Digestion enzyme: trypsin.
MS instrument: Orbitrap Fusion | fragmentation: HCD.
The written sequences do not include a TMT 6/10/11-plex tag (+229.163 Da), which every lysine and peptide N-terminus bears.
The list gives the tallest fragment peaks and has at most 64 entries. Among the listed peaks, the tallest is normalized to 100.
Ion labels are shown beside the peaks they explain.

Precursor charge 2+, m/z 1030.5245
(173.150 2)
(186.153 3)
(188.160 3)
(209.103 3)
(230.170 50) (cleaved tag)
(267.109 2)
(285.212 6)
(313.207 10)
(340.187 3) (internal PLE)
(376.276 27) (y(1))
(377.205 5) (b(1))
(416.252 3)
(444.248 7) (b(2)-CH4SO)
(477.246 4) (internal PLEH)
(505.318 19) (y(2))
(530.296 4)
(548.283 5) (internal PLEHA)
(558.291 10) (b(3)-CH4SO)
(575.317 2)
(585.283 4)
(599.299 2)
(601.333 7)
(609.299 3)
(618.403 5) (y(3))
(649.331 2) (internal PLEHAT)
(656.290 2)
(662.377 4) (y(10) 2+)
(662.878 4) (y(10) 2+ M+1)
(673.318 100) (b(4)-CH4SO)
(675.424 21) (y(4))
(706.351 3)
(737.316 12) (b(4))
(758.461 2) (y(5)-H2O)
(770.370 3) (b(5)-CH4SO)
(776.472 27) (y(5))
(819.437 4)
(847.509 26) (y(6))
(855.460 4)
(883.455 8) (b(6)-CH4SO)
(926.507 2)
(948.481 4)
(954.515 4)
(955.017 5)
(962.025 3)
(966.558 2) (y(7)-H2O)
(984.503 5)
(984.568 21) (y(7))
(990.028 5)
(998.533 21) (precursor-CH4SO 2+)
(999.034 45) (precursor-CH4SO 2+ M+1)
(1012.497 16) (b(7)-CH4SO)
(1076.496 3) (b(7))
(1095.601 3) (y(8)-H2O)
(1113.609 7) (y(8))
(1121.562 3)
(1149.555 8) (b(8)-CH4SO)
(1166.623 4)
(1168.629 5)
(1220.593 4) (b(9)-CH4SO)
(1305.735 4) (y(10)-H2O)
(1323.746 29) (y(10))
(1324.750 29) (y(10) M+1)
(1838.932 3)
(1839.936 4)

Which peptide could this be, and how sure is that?
1. M[+15.9949]MNDPLEHATGIEK, probable, 90%

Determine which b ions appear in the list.
b1, b4 and b7.

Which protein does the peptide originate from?
RH49324p (COX5B, Q86NN8), residues 62 to 75.